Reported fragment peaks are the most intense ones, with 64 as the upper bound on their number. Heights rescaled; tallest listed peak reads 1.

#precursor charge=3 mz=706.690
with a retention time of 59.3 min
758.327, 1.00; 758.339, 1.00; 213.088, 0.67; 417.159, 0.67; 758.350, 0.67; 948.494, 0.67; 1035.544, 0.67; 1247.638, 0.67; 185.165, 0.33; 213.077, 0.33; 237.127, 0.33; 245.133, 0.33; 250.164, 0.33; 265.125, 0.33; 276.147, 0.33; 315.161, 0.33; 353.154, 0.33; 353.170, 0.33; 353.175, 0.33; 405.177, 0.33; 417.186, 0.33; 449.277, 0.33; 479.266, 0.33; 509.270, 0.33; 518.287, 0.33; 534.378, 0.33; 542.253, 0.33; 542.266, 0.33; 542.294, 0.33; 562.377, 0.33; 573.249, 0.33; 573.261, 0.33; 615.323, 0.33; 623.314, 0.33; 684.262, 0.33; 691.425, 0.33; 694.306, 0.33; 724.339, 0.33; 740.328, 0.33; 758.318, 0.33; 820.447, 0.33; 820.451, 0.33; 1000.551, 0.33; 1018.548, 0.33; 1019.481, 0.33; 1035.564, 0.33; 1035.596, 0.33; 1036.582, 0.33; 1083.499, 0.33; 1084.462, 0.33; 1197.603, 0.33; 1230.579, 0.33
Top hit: VLVHIEEQSPDIGQGVHGM[Oxidation]G
Certainty: 90%
Competing matches: none found
Modifications: oxidation on M19
Formula: C90H144N26O31S
Bonds covered: 8 of 19
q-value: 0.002
Organism: Chlamydomonas reinhardtii
Observed mass: 2117.048 Da
Peptide ends: one end was not made by the enzyme
Order taken from the database: V1-I5, E7-S9, P10-D11, G13-Q14, G15-V16, H17-G18, M19-G20
Fragment assignments: y4 417.159, y6 +GV 573.249, y8 +GQ 758.327, y11 +PDI 1083.499, y11^2 542.253, b5 562.377, b6 +E 691.425, b9 +EQS 1035.564, b9^2 518.287, b11 +PD 1247.638, b18^2 948.494, b11-18^2 615.323, a2 185.165, a5 534.378, int(VHIE) 479.266

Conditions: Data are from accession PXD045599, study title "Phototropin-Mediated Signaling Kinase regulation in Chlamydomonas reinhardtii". The sample material stems from Chlamydomonas reinhardtii. The digest was prepared with trypsin. Data were collected on TripleTOF 5600.